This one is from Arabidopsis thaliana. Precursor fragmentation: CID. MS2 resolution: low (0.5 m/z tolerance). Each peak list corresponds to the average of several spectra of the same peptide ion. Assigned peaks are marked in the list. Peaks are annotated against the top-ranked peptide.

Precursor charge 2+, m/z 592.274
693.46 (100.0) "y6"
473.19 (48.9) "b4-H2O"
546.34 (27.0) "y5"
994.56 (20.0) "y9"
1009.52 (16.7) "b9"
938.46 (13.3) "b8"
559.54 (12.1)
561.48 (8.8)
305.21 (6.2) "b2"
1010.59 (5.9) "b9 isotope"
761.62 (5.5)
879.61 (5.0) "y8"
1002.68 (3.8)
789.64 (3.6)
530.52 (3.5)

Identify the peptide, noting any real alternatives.
[+42.0106]-M[+15.9949]DSVFSNVAR, probability 0.99

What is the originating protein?
Aspartate aminotransferase, cytoplasmic isozyme 1 (ASP2, P46645), residues 1 to 10.

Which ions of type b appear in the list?
b2, b8 and b9.

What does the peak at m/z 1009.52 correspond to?
Assignment for m/z 1009.52: b9, i.e. the first 9 residues (MDSVFSNVA), charge 1+.

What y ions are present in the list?
y5, y6, y8 and y9.